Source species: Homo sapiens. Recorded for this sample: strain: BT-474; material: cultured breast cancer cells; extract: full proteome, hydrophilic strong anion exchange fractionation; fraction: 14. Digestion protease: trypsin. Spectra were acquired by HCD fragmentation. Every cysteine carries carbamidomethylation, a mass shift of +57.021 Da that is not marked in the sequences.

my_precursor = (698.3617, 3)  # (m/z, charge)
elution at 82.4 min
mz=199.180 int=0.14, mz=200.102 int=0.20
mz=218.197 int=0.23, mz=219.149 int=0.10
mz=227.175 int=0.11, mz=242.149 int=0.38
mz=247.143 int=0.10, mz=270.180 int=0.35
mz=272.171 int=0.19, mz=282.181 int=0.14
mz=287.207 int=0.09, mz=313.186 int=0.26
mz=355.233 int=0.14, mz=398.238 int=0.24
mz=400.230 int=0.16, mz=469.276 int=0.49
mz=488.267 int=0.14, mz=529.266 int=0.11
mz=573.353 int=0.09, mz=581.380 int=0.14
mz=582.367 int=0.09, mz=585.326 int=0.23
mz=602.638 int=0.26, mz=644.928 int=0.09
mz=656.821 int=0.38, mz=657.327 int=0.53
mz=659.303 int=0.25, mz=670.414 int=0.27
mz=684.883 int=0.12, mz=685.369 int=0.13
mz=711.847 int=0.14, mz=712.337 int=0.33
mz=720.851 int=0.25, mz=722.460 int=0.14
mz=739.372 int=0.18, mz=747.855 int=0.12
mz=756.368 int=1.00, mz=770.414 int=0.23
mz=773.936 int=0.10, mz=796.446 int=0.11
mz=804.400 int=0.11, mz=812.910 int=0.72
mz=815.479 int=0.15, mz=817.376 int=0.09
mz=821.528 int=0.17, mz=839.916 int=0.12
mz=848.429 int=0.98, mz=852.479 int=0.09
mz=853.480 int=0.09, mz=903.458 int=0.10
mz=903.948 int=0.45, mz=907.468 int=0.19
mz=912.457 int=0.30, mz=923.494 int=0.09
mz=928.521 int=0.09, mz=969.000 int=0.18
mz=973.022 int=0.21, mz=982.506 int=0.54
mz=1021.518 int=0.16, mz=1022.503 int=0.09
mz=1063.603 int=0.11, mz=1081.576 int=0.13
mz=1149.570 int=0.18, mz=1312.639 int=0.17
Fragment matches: 272.171 (y2+ +PR), 400.230 (y3+ +Q), 529.266 (y4+ +E), 657.327 (y5+ +Q), 770.414 (y6+ +L), 907.468 (y7+ +H), 1021.518 (y8+ +N), 1149.570 (y9+ +Q), 1312.639 (y10+ +Y), 656.821 (y10++), 720.851 (y11++ +Q), 756.368 (y12++ +A), 812.910 (y13++ +L), 848.429 (y14++ +A), 912.457 (y15++ +Q), 969.000 (y16++ +L), 270.180 (b2+ +[Carbamyl]-LL), 398.238 (b3+ +Q), 469.276 (b4+ +A), 711.847 (y11-H2O++), 712.337 (y11-NH3++), 747.855 (y12-NH3++), 804.400 (y13-NH3++), 839.916 (y14-NH3++), 903.458 (y15-H2O++), 903.948 (y15-NH3++), 200.102 (int QA), 242.149 (int LQ), 313.186 (int LQA)
Sequence: [Carbamyl]-LLQALAQYQNHLQEQPR
Estimated probability: 90%
Modifications: carbamylation on the N-terminus; Calculated monoisotopic mass: 2092.0814 Da; Bond coverage: 15 of 16; From protein: Myb-binding protein 1A (MYBBP1A, Q9BQG0); Protein positions: 162-178; Measured neutral mass: 2092.063 Da